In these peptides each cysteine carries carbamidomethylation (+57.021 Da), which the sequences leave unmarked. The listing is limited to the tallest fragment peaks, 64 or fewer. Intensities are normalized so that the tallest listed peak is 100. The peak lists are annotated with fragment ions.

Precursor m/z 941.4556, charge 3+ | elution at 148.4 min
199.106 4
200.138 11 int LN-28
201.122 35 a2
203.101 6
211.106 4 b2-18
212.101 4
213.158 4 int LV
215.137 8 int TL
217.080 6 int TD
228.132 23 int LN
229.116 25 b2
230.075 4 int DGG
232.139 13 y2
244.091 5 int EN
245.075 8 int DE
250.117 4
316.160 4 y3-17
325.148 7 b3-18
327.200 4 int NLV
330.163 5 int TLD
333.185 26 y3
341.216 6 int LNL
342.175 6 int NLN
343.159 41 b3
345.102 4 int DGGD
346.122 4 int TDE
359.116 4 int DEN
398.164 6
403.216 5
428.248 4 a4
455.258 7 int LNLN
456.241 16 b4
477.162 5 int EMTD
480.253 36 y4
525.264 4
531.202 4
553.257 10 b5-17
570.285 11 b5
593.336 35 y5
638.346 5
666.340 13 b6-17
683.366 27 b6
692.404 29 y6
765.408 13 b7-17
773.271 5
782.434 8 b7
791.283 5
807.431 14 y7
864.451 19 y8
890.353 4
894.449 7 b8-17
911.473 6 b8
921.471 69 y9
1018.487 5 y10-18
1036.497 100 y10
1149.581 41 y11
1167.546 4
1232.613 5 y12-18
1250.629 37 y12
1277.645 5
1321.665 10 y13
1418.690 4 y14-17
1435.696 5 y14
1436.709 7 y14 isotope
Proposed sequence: DLNLNLVEMTDENATLDGGDVLFTGR
Confidence: secure
Molecular formula: C119H192N32O45S | Monoisotopic mass: 2821.3440 Da | Error: +0.3 ppm | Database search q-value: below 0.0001 | Protein: Dimethylarginine dimethylaminohydrolase 1 (DDAH1, A0A671Y2H0) | Precursor neutral mass: 2821.345 Da | Order taken from the database: D1-L2, M9-E12, G25-R26

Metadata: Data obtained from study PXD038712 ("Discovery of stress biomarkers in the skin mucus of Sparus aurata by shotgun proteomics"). The sample was prepared from Sparus aurata. Experimental condition: material: skin mucus; treatment: repeated net-handling. The sample was digested using trypsin. Data acquired on Q Exactive.